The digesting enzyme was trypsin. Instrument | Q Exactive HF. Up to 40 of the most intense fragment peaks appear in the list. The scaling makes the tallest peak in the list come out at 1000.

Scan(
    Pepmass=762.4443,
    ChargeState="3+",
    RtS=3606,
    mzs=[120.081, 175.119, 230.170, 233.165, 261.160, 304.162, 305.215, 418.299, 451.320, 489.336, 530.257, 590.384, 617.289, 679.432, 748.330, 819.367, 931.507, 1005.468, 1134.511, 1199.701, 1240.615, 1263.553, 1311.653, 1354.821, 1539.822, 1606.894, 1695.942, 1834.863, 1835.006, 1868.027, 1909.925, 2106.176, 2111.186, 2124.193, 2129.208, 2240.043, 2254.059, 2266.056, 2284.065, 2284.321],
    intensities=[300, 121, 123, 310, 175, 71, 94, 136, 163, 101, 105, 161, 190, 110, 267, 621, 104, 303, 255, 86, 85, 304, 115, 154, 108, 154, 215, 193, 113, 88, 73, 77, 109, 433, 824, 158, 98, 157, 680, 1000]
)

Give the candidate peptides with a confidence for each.
[TMTpro]-LATPEDK[TMTpro]QDIDK[TMTpro], 99%

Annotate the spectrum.
tag ion = 305.22; b1 = 418.30; y1 = 451.32; b2 = 489.34; b3 = 590.38; y3 = 679.43; b6 = 931.51; y6 = 1354.82; b9 = 1606.89; y9 = 1695.94; b11 = 1835.01; y11 = 1868.03

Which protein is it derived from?
Septin-5 (Septin5, Q9JJM9), residues 11 to 22; it is shared, with other genes numbering 1.

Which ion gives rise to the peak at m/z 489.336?
That's b2 at m/z 489.336, in other words the first 2 residues (LA), charge 1+.